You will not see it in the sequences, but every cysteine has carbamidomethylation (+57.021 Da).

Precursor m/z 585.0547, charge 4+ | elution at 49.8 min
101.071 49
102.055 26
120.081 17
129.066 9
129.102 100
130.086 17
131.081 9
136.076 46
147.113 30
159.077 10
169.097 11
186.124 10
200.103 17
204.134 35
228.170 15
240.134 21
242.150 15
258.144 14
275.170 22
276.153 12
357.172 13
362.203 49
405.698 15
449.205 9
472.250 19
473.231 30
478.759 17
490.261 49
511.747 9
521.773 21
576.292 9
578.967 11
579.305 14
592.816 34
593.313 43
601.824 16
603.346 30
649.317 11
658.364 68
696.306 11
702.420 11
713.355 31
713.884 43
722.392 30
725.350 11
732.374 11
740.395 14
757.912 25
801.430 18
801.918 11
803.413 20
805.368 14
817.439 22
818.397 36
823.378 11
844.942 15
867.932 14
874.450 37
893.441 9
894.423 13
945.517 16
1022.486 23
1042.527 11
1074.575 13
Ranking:
- VKEYESSAQLQEKDVIQSAGK 0.99
Calculated mass: 2336.1860 Da | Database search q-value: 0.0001 | Neutral mass: 2336.190 Da
Peak labels:
y1	147.113
y2	204.134
y3	275.170
y4	362.203
y5	490.261
y6	603.346
y7	702.420
y8	817.439
y10	1074.575
y11^2	601.824
y12^2	658.364
y13^2	722.392
y14^2	757.912
y15^2	801.430
y16^2	844.942
b2	228.170
b5	649.317
b7	823.378
b8	894.423
b9	1022.486
b9^2	511.747
b14^2	818.397
b15^2	867.932
y1-18	129.102
y1-17	130.086
y2-18	186.124
y3-17	258.144
y5-18	472.250
y5-17	473.231
y11-18^2	592.816
y11-17^2	593.313
y13-17^2	713.884
b7-18	805.368
internal-AG	129.066
internal-SA-28	131.081
internal-SA	159.077
internal-AQ	200.103
internal-QL	242.150
immonium Q	101.071
immonium E	102.055
immonium Y	136.076

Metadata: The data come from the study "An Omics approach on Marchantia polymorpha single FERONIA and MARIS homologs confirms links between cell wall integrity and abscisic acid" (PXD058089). Origin (species): Marchantia polymorpha. Recorded for this sample: run type: fraction series; material: thallus with rhizoids; pooled conditions: Tak-1, Tak-2, Mpfer-1, Mpmri-1; extract: strong cation exchange fractionation; fraction: SCX fraction 7. Peptides were generated by digestion with trypsin. Fragment spectra were generated by HCD and measured on Q Exactive Plus.